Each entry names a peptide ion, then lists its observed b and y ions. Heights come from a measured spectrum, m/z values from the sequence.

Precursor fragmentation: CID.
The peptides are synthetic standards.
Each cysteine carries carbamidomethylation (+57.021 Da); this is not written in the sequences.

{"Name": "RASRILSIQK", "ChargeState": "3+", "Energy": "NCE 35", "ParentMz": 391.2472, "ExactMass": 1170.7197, "masses": [138.089,147.113,158.092,228.146,236.143,238.147,275.171,292.685,294.689,315.178,349.227,392.743,429.282,449.285,471.279,472.798,475.287,508.317,513.314,584.363,588.372,697.447,701.456,784.479,857.557,897.563], "heights": [1,8,1,1,4,1,1,1,1,1,4,1,1,49,1,2,3,2,100,1,1,1,1,1,1,1], "label": ["y2^2+","y1","b3^2+","b2","b4^2+","y4^2+","y2","b5^2+","y5^2+","b3","b6^2+","b7^2+","y7^2+","b8^2+","b4","y8^2+","y4","y9^2+","b9^2+","b5","y5","b6","y6","b7","y7","b8"]}

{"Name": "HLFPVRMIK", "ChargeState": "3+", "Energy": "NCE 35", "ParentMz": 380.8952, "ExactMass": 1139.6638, "masses": [126.079,147.113,196.122,248.139,251.150,260.197,274.173,297.674,323.707,372.233,391.237,398.219,441.244,445.768,495.271,497.786,502.310,547.338,594.340,646.407,743.460,750.441,881.481,890.528,994.565], "heights": [1,19,1,2,56,3,1,1,3,44,3,17,64,100,4,70,38,6,2,4,22,1,5,1,1], "label": ["b2^2+","y1","y3^2+","b4^2+","b2","y2","y4^2+","b5^2+","y5^2+","y6^2+","y3","b3","b7^2+","y7^2+","b4","b8^2+","y8^2+","y4","b5","y5","y6","b6","b7","y7","b8"]}

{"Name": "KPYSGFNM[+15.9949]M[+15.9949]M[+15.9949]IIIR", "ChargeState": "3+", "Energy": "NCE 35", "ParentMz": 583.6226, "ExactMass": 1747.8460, "masses": [175.119,195.113,201.147,226.155,267.140,288.203,331.207,389.218,397.695,401.287,404.725,471.213,476.250,478.242,514.371,533.272,535.264,544.731,608.798,618.248,637.309,661.407,674.790,680.340,680.825,731.332,762.356,787.874,794.383,808.442,810.883,941.419,955.477,1069.520,1088.454,1235.489,1273.610,1348.573], "heights": [22,1,4,19,2,58,9,19,6,100,30,44,14,80,72,19,77,28,10,40,16,73,23,58,58,43,36,49,49,58,22,18,9,3,3,1,1,1], "label": ["y1","b3^2+","y3^2+","b2","b5^2+","y2","y5^2+","b3","b7^2+","y3","y6^2+","b8^2+","b4","y7^2+","y4","b5","y8^2+","b9^2+","y9^2+","b10^2+","y10^2+","y5","b11^2+","b6","y11^2+","b12^2+","y12^2+","b13^2+","b7","y6","y13^2+","b8","y7","y8","b9","b10","y10","b11"]}

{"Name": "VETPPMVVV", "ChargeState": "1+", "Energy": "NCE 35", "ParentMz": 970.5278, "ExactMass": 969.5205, "masses": [316.223,330.166,427.219,447.264,524.271,544.316,641.369,655.312,742.417,754.380,853.449,871.459], "heights": [1,1,3,1,13,3,94,8,56,100,73,3], "label": ["y3","b3","b4","y4","b5","y5","y6","b6","y7","b7","b8","y8"]}

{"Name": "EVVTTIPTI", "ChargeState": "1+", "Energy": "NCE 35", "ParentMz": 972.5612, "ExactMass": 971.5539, "masses": [328.187,330.202,429.234,443.286,530.282,544.334,643.366,645.382,740.419,744.450,841.467], "heights": [1,5,2,7,4,12,100,4,1,3,20], "label": ["b3","y3","b4","y4","b5","y5","b6","y6","b7","y7","b8"]}

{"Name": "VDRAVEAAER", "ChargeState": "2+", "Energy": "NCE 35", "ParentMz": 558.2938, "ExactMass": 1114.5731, "masses": [175.119,215.103,271.158,288.143,304.162,371.198,371.204,373.196,375.199,406.717,442.241,446.236,451.246,471.238,508.760,541.309,575.278,670.352,674.347,741.389,745.384,812.426,901.485,941.469], "heights": [6,1,1,1,1,5,5,1,1,1,6,19,100,1,1,3,6,17,6,3,14,7,1,20], "label": ["y1","b2","b5^2+","y5^2+","y2","b7^2+","b3","y7^2+","y3","b8^2+","b4","y4","y8^2+","b9^2+","y9^2+","b5","y5","b6","y6","b7","y7","b8","y8","b9"]}